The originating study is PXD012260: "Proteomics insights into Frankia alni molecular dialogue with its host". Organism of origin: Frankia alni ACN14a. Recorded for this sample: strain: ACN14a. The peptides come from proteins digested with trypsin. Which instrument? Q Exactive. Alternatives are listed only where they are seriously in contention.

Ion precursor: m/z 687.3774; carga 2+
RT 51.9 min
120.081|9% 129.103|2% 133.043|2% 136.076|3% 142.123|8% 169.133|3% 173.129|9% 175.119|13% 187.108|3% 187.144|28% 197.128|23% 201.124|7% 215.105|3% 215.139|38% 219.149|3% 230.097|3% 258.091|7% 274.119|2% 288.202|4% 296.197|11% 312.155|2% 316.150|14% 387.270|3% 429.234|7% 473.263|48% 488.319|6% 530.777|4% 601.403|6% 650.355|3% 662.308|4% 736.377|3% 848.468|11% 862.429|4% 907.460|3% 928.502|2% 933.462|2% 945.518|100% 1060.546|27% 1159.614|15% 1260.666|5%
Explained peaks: y1 175.119, y2 288.202, y3 387.270, y4 488.319, y5 601.403, y7 848.468, y8 945.518, y8²⁺ 473.263, y9 1060.546, y9²⁺ 530.777, y10 1159.614, y11 1260.666, b2 215.139, b4 429.234, b2-H2O 197.128, b3-H2O 296.197, a2 187.144, internal TV-CO 173.129, internal TV 201.124, internal PC(cam)-CO 230.097, internal PC(cam) 258.091, internal VDP 312.155, internal TVD 316.150, C(cam) immonium 133.043
Likeliest peptide: ITVDPC(cam)SLTVIR
Match probability: 0.99
Mods: carbamidomethylation on C6; Error: +1.3 ppm; Share of listed intensity explained: 88%; Protein: Phosphatase (FRAAL2854, Q0RLV6); Protein positions: 182-193; Organism: Frankia alni; Precursor neutral mass: 1372.740 Da; Stretches of unproven order: C6-S7